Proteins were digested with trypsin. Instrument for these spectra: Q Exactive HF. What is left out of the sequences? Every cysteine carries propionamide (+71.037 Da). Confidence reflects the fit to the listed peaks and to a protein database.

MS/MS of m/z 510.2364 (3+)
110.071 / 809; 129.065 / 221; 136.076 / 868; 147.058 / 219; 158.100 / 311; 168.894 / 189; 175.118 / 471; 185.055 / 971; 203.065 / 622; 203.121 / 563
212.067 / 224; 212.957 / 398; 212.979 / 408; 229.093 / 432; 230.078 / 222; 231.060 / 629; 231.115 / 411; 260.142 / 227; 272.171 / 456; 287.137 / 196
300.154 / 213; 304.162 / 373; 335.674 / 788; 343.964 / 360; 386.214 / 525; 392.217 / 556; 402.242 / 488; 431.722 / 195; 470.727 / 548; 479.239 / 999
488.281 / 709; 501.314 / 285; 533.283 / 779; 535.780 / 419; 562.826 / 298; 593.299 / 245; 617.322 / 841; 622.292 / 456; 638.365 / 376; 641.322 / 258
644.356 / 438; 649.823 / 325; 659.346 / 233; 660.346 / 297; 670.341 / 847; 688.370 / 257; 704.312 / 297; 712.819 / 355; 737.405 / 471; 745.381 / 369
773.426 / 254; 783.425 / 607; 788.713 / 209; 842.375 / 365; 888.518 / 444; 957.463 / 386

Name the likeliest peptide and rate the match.
DDNNLCLHFNPR
Confidence: secure

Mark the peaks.
110.071 = imm(H) | 175.118 = y1 | 203.065 = a2 | 229.093 = internal-NN | 230.078 = internal-DN | 231.060 = b2 | 272.171 = y2 | 335.674 = y5^2 | 386.214 = y3 | 392.217 = y6^2 | 470.727 = y7-17^2 | 479.239 = y7^2 | 533.283 = y4 | 535.780 = y8^2 | 649.823 = y10^2 | 670.341 = y5 | 783.425 = y6 | 957.463 = y7
Looks chimeric with: VGGHAAEYGAEALER, charge 3, m/z 510.58; its peaks: 304.162 = y2 | 488.281 = y4 | 617.322 = y5 | 622.292 = b7 | 745.381 = y7 | 842.375 = b9